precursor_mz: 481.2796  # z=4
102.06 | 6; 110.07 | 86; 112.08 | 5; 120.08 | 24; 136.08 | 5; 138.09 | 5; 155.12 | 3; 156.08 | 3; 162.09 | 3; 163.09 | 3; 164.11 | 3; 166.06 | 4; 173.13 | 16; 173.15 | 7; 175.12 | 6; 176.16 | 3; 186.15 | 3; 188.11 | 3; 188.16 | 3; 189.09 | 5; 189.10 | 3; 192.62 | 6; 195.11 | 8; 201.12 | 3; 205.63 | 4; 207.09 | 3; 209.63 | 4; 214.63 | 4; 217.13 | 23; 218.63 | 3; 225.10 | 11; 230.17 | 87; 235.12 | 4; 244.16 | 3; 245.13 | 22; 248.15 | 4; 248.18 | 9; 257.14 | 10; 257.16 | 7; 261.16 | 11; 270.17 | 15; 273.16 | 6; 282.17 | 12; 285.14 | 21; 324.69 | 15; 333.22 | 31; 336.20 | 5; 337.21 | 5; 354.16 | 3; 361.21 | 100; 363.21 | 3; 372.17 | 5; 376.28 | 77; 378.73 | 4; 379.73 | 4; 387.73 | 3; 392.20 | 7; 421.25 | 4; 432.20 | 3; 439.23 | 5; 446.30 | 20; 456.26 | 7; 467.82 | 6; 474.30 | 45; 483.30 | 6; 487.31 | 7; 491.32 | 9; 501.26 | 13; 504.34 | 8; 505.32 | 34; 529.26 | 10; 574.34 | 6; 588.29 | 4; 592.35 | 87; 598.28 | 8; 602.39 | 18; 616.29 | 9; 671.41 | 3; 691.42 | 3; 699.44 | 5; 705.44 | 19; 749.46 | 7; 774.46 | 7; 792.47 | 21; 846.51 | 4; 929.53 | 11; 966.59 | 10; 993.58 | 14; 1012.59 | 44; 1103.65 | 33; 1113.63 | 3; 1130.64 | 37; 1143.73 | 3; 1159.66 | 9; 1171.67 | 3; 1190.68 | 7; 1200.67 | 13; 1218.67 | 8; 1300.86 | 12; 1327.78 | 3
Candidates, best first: {"MIK(tmt)PFFHSLSEK(tmt)": "99%"}
PTMs: a TMT 6/10/11-plex tag on K3 and a TMT 6/10/11-plex tag on K12
Chemical formula: C85[13C]8H146N18[15N]2O21S
Matched intensity: 52%
Cleavages seen: 10 of 11
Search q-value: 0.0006
From protein: Thioredoxin (TXN, P10599)
Protein's organism: Homo sapiens
Interpreted peaks: immonium E (102.06); immonium H (110.07); immonium F (120.08); int(SL-CO) (173.13); int(SL) (201.12); int(HS-H2O) (207.09); int(HS) (225.10); whole tag (230.17); y2-H2O++ (244.16); b2 (245.13); int(FH-CO) (257.14); int(FH) (285.14); int(FHS-H2O) (354.16); int(FHS) (372.17); y1 (376.28); y5-H2O++ (387.73); int(PFF) (392.20); int(FFH) (432.20); y6-H2O++ (456.26); y2-H2O (487.31); y2 (505.32); int(PFFH) (529.26); y3-H2O (574.34); y3 (592.35); b3 (602.39); int(PFFHS) (616.29); b4 (699.44); y4 (705.44); int(K(tmt)PFF) (749.46); y5-H2O (774.46); y5 (792.47); b5 (846.51); y6 (929.53); b6 (993.58); b7 (1130.64)

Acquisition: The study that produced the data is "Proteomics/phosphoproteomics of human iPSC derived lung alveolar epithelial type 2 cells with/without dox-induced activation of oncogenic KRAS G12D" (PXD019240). The sample derives from Homo sapiens. Experimental condition: strain: iPSC line with NKX2-1 GFP and SFTPC tdTomato reporters; material: iPSC-derived alveolar epithelial type 2 cells; genotype: doxycycline-inducible KRAS G12D in AAVS1; extract: whole proteome; tmt mix: doxycycline vs vehicle. Digestion protease: trypsin. The mass spectrometer was Q Exactive HF-X. Charge deconvolution was applied to those fragments whose charge was readable.